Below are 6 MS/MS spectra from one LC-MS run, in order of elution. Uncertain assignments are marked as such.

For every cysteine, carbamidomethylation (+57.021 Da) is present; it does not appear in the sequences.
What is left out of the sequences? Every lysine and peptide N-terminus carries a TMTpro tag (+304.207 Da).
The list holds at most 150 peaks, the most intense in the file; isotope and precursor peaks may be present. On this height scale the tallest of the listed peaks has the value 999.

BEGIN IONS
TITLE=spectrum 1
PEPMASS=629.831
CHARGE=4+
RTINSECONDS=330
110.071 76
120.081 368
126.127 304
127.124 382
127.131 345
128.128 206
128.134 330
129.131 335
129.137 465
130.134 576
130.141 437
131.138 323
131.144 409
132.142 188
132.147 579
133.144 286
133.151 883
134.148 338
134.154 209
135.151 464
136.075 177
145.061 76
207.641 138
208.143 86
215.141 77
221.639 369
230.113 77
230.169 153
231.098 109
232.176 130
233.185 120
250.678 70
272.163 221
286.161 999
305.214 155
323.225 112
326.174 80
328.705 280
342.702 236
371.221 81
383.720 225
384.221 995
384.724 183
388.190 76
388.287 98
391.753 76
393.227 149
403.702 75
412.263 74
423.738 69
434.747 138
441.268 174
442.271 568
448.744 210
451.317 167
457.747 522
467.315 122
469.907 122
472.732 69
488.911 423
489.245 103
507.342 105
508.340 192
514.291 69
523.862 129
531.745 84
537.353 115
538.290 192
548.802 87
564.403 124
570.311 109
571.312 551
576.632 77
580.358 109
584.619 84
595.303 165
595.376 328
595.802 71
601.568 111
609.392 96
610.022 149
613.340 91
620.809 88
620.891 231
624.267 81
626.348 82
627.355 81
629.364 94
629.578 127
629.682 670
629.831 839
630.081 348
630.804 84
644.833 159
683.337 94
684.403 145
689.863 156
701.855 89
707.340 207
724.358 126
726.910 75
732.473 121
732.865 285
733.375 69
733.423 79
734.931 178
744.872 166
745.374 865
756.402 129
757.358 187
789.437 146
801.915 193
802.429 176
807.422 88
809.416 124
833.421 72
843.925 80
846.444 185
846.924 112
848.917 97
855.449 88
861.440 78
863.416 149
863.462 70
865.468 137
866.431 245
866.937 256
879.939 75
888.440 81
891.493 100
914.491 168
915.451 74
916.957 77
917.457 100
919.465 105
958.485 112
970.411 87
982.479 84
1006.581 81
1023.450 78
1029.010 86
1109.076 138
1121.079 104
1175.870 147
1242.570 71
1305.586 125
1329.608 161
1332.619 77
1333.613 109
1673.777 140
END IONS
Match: HELTEISNVDVETQSGK and a sodium ion in place of a proton (+21.982 Da), position not fixed by the fragments
Certainty: fairly confident
Next best: none
Annotation:
b2++ 286.161
b4-H2O++ 384.221
reporter 133.151
y11++ 745.374
p++++ 629.831
reporter 132.147
reporter 130.134
b1 442.271
b2 571.312
b5++ 457.747
reporter 129.137
reporter 135.151
reporter 130.141
reporter 131.144
reporter 127.124
b1++ 221.639
p++++ isotope 630.081
reporter 127.131
reporter 134.148
reporter 129.131
reporter 128.134
y3 595.376
reporter 131.138
reporter 126.127
reporter 133.144
b10++ 732.865
y13++ isotope 866.937
y13++ 866.431
b3++ 342.702
b5-H2O++ 448.744
reporter 134.154
reporter 128.128
y12++ 801.915
y2 508.340
reporter 132.142
b4-H2O++ isotope 384.724
b5 914.491
y1 451.317
y8++ 595.303
y9++ 644.833
tag ion 305.214
b4++ 393.227
b3 684.403
b10-NH3++ 724.358
b12++ 846.924
int TE 231.098
y14++ isotope 917.457
y10++ 701.855
b7-H2O++ 548.802
y16-H2O++ 1029.010
b13-H2O++ 888.440
int LT 215.141
int TQ 230.113
y14++ 916.957
imm H 110.071
int SG 145.061
y8++ isotope 595.802
b6++ 514.291

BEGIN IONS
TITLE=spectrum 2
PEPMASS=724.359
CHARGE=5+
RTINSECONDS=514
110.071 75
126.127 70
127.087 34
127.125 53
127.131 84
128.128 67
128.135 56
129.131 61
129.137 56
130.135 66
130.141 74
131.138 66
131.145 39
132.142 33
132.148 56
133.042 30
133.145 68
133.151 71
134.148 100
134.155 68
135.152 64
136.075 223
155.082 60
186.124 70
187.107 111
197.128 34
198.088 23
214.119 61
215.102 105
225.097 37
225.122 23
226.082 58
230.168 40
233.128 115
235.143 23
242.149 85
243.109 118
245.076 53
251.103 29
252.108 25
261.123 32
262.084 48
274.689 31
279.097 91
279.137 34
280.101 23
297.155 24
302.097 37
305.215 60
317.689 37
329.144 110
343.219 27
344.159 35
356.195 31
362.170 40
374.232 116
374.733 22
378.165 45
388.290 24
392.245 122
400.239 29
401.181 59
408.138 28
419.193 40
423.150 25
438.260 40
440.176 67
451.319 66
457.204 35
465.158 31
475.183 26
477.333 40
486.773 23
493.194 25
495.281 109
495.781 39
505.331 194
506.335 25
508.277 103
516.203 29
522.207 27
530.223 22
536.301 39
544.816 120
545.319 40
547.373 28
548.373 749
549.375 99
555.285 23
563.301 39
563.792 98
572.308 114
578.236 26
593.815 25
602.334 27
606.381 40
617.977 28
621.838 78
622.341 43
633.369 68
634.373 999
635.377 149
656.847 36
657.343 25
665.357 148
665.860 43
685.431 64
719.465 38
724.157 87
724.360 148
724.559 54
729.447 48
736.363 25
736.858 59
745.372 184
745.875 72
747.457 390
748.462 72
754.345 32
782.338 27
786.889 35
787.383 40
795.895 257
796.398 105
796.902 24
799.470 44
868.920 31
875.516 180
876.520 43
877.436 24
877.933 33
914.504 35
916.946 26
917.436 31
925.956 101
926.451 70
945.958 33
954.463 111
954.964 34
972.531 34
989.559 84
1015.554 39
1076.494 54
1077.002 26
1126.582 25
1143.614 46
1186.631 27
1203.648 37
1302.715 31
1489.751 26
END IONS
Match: ETVWHTNDNATSCDVVEDTGYRTLPK with an M+1 precursor
Certainty: tentative
Next best: none
Annotation:
b3 634.373
y2 548.373
imm Y 136.075
b3 isotope 635.377
p^5 isotope 724.360
reporter 134.148
y2 isotope 549.375
p^5 724.157
reporter 127.131
imm H 110.071
reporter 130.141
reporter 133.151
reporter 126.127
reporter 134.155
reporter 133.145
reporter 128.128
reporter 131.138
y1 451.319
reporter 130.135
reporter 135.152
reporter 129.131
tag ion 305.215
b10++ 736.858
reporter 132.148
reporter 129.137
reporter 128.135
p^5 2nd isotope 724.559
reporter 127.125
a3 606.381
b11++ 787.383
reporter 131.145
reporter 132.142
y2++ 274.689
imm C(cam) 133.042

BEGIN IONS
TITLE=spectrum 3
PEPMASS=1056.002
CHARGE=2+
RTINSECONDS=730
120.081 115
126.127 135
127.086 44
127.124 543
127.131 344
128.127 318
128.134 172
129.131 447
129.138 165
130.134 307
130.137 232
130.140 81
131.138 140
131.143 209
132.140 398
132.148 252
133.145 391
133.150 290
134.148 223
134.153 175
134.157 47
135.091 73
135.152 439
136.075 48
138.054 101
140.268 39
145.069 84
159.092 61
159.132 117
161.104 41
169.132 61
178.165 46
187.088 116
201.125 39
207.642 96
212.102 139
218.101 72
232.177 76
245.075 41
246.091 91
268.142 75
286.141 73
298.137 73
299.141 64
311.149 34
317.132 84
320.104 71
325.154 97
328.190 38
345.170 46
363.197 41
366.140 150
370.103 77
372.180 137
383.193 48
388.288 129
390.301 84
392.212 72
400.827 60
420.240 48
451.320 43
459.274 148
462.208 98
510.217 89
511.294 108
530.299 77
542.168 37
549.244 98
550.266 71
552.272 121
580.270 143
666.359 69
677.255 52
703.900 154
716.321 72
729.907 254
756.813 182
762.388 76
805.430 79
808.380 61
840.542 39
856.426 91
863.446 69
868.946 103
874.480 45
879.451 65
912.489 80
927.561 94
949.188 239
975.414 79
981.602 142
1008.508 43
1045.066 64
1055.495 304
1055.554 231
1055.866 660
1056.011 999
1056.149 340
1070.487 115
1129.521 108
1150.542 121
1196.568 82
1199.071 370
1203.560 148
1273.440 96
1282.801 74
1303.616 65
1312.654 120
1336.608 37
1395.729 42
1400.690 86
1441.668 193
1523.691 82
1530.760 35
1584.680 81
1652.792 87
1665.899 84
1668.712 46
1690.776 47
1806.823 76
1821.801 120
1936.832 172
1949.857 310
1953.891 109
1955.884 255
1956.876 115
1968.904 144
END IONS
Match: DCIDVGWWEGELNGR with an M+1 precursor
Certainty: tentative
Next best: none
Annotation:
reporter 127.124
reporter 129.131
reporter 135.152
reporter 132.140
reporter 133.145
reporter 127.131
reporter 128.127
reporter 130.134
p++ 1055.495
reporter 133.150
reporter 132.148
reporter 130.137
reporter 134.148
reporter 131.143
reporter 134.153
reporter 128.134
reporter 129.138
y10 1203.560
y4 459.274
b2 580.270
reporter 131.138
reporter 126.127
b7 1150.542
a2 552.272
y9-NH3 1129.521
reporter 130.140
imm W 159.092
b4 808.380
b1 420.240
y14 1690.776
reporter 134.157
b8 1336.608
y13 1530.760

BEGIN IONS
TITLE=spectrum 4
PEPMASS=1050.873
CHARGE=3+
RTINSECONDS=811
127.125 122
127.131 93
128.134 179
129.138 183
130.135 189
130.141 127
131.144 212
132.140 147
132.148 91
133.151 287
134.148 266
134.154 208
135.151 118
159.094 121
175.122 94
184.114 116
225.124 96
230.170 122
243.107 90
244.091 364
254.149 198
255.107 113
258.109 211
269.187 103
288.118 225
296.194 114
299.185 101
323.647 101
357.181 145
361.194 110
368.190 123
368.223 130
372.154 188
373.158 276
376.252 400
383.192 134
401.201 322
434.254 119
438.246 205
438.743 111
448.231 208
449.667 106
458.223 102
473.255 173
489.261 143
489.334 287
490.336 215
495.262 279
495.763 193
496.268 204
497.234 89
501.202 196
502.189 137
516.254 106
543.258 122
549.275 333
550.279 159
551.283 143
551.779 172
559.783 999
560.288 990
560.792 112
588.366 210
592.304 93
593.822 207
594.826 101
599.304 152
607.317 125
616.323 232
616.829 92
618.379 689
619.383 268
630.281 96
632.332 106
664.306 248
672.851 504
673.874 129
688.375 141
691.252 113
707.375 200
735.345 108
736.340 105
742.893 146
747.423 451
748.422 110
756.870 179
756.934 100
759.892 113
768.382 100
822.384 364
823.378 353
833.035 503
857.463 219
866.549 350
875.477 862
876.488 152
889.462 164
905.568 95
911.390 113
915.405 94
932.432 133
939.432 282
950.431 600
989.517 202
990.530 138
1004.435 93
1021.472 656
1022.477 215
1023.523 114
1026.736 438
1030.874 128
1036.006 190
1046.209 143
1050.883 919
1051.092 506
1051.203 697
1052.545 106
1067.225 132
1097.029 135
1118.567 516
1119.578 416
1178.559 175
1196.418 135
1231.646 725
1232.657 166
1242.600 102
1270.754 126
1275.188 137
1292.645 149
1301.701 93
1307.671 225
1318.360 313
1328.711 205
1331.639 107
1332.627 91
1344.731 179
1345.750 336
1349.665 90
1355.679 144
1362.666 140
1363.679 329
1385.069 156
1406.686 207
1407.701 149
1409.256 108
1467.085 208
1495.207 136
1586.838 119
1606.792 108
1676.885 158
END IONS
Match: ALEEQNELLSAELGGLRAQSADTSWR with an M+2 precursor
Certainty: leaning
Next best: ALEEQNELLSAELGGLRAQ[Deamidated]SADTSWR with an M+1 precursor, doubtful
Annotation under the best match:
b5 875.477
b8 1231.646
b3 618.379
y9 1021.472
y8 950.431
b7 1118.567
b4 747.423
b7 isotope 1119.578
b1 376.252
y7 822.384
y4 549.275
int LSAE 401.201
b2 489.334
reporter 133.151
b3 isotope 619.383
reporter 134.148
y5 664.306
int SAE 288.118
b5-H2O 857.463
y9 isotope 1022.477
reporter 131.144
reporter 134.154
y3 448.231
b6 989.517
reporter 130.135
int EQN 372.154
reporter 129.138
reporter 128.134
b9 1344.731
b8 isotope 1232.657
y4 isotope 550.279
b5 isotope 876.488
reporter 132.140
y4 2nd isotope 551.283
y8-H2O 932.432
reporter 130.141
reporter 127.125
imm W 159.094
reporter 135.151
y2 361.194
b4 isotope 748.422
y6 735.345
y5-H2O++ 323.647
y1 175.122
reporter 127.131
y9-NH3 1004.435
reporter 132.148

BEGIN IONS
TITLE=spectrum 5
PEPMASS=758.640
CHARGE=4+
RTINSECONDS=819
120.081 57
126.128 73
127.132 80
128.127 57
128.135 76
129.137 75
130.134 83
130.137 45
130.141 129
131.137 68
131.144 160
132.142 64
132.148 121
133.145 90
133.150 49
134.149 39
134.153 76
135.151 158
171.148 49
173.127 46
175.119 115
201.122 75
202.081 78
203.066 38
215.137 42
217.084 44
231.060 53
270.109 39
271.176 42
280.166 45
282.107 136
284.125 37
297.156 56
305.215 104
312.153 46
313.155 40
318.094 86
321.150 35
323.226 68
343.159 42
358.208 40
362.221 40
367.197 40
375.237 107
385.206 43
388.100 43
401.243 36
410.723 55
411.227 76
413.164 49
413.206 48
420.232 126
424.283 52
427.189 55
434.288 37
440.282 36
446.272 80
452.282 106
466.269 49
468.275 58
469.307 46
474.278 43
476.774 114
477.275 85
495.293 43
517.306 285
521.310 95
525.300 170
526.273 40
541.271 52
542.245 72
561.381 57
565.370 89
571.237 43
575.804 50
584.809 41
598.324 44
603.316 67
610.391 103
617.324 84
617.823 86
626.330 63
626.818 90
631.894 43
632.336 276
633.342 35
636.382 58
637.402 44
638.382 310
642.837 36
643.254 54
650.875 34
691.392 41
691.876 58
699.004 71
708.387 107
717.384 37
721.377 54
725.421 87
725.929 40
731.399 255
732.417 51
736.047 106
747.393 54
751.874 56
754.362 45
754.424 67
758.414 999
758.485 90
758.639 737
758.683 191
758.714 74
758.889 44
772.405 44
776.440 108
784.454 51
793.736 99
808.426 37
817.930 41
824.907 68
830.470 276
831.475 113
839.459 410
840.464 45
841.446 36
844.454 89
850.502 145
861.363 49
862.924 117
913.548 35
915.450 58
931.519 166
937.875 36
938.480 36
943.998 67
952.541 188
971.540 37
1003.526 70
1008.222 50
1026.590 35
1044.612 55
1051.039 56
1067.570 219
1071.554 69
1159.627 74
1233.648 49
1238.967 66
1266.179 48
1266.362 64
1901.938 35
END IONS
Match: YGISNIDTTIEGTSDDLTVVDAASLR with an M+1 precursor
Certainty: confident
Next best: none
Annotation:
b5 839.459
b3 638.382
y5 517.306
y8 830.470
y6 632.336
y7 731.399
b7 1067.570
b6 952.541
b2 525.300
y9 931.519
reporter 131.144
reporter 135.151
reporter 130.141
reporter 132.148
y1 175.119
y8 isotope 831.475
y3 375.237
tag ion 305.215
a3 610.391
reporter 133.145
b4 725.421
int SDD 318.094
reporter 130.134
y4 446.272
reporter 127.132
int SN 202.081
reporter 128.135
reporter 134.153
reporter 129.137
int IS 201.122
y11 1159.627
reporter 126.128
reporter 131.137
y16++ 824.907
reporter 132.142
b1 468.275
reporter 128.127
y15-NH3++ 751.874
y10 1044.612
int DD 231.060
y9++ 466.269
reporter 133.150
int IS-CO 173.127
b5 isotope 840.464
reporter 130.137
int DT 217.084
int VVDA 385.206
y2-NH3 271.176
int NID 343.159
int TI 215.137
y3-NH3 358.208
reporter 134.149
int SD 203.066
a1 440.282
y6 isotope 633.342
y10-H2O 1026.590

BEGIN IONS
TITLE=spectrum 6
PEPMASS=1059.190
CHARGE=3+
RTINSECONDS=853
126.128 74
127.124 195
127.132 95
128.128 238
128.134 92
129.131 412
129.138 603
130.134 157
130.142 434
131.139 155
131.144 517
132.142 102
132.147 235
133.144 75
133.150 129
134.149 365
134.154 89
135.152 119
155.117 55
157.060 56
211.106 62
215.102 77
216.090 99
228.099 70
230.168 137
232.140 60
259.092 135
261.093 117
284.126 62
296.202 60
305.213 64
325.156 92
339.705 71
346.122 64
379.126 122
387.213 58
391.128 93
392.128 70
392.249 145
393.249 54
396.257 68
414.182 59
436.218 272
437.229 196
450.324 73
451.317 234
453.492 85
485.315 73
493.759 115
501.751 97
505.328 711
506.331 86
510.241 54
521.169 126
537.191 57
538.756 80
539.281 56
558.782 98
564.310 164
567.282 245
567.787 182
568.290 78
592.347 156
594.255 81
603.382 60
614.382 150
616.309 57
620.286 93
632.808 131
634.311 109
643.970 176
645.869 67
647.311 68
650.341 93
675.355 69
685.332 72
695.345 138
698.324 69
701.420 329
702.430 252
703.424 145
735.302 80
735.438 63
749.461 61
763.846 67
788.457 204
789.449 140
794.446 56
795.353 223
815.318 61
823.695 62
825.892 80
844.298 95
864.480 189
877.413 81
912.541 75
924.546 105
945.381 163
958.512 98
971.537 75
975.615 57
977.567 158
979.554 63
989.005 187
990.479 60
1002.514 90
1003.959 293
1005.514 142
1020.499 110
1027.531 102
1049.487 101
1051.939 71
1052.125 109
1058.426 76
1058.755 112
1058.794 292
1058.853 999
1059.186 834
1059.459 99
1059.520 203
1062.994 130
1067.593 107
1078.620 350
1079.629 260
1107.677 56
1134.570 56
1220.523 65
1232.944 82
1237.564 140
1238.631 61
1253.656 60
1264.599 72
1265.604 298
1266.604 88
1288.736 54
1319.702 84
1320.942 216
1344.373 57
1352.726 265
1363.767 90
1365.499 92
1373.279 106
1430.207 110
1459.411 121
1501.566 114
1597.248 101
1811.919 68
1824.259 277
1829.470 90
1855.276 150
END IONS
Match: SLPGESEEMMEEVDQVTLYSYK with an M+3 precursor
Certainty: confident
Next best: none
Annotation:
b2 505.328
reporter 129.138
reporter 131.144
reporter 130.142
reporter 129.131
reporter 134.149
y6 1078.620
y3 701.420
b9 isotope 1265.604
y6 isotope 1079.629
reporter 128.128
reporter 132.147
y1 451.317
b5 788.457
reporter 127.124
y4 864.480
y5 977.567
reporter 130.134
reporter 131.139
y2 614.382
b1 392.249
reporter 133.150
reporter 135.152
y14++ 1020.499
reporter 132.142
reporter 127.132
reporter 128.134
reporter 134.154
b9 2nd isotope 1266.604
b2 isotope 506.331
reporter 133.144
reporter 126.128
b9 1264.599
int ESE 346.122
tag ion 305.213
int PGE 284.126
y8-NH3 1288.736
b1 isotope 393.249

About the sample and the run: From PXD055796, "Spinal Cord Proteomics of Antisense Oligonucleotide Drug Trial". Sample organism: Homo sapiens. Digestion enzyme: trypsin. Run on Orbitrap Astral, fragmented with HCD.